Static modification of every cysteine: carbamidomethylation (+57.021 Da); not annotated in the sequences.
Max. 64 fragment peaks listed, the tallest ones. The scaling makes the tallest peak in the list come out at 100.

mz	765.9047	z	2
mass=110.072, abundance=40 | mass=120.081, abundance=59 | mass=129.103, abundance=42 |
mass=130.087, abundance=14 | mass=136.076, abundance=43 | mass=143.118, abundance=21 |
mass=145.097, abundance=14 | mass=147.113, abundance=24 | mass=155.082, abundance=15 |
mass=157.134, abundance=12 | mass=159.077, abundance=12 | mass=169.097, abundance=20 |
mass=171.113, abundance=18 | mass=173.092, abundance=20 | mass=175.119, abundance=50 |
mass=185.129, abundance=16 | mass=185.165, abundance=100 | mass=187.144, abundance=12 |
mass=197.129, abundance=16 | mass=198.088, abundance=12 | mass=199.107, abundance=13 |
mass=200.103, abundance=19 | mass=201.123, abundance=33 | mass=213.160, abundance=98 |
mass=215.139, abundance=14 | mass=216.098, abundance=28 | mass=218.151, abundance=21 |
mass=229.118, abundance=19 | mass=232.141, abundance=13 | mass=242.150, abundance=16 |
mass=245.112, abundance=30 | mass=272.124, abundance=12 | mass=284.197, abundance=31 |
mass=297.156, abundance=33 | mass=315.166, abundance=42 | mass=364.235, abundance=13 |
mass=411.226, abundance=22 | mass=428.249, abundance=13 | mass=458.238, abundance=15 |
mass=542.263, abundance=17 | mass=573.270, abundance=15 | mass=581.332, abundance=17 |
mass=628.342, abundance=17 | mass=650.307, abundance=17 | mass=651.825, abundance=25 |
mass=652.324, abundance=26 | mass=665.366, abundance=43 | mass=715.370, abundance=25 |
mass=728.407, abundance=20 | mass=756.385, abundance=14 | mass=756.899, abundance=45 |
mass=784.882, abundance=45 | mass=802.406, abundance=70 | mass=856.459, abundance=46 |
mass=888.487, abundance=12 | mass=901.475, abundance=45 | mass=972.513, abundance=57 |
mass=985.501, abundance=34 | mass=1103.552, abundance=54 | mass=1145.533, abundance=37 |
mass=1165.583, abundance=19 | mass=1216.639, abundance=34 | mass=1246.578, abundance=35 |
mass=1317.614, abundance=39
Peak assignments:
245.11  y2+
458.24  y4+
628.34  y6+
715.37  y7+
802.41  y8+
901.48  y9+
972.51  y10+
1103.55  y11+
1216.64  y12+
216.10  b2+
315.17  b3+
428.25  b4+
198.09  b2-H2O+
297.16  b3-H2O+
411.23  b4-NH3+
542.26  b5-NH3+
756.90  precursor-H2O++
Candidates: {"QSVIMAVSSGLGRPE": "firm"}
Modifications: none
Molecular formula: C64H111N19O22S
Precursor mass error: +5.0 ppm
Intensity explained: 30%
Bonds covered: 10 of 14
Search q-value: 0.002
Precursor neutral mass: 1529.795 Da
Stretches of unproven order: Q1-S2, G10-L11, G12-R13, P14-E15

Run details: Proteins were digested with trypsin. Precursors were fragmented using HCD; instrument: Q Exactive.